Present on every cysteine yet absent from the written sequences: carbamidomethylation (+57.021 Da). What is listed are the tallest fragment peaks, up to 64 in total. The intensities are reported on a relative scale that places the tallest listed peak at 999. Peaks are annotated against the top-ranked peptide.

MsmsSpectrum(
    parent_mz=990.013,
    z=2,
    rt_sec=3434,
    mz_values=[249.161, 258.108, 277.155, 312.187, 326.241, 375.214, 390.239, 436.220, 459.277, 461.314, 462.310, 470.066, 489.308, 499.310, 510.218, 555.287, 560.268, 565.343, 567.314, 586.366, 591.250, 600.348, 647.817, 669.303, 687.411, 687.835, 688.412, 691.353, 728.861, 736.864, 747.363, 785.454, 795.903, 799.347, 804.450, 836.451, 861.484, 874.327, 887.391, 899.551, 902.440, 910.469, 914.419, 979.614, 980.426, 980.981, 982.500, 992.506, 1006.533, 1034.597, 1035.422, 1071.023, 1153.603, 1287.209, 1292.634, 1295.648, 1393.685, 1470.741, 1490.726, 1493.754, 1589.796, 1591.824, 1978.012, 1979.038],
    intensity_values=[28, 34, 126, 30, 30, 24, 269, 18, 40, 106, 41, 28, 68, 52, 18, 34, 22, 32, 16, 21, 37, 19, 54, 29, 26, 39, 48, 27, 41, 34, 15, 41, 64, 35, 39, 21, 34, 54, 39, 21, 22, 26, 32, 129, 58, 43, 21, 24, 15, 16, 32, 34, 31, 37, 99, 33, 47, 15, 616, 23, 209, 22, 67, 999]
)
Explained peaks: 669.303 y5, 1292.634 y11, 1393.685 y12, 1490.726 y13, 1589.796 y14, 277.155 b2, 390.239 b3, 489.308 b4, 586.366 b5, 687.411 b6, 736.864 y13-H2O 2+, 249.161 a2, 461.314 a4, 1979.038 prec
Proposed sequence: LYIVPTPIGNLEDMTFR
Conf.: good
Not ruled out: none found
Molecular formula: C91H143N21O26S; Theoretical neutral mass: 1978.0234 Da; Explained intensity: 61%; Bond coverage: 6 of 16; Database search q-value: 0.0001; Protein's organism: Flavobacterium johnsoniae; Order not shown by the fragments: L1-Y2, P7-E12, D13-R17

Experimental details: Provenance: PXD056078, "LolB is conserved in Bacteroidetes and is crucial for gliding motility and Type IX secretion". Sample organism: Flavobacterium johnsoniae. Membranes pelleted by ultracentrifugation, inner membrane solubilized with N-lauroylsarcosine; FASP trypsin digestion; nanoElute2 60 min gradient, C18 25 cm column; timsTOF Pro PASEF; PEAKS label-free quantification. The proteins underwent trypsin digestion. The mass spectrometer was timsTOF Pro.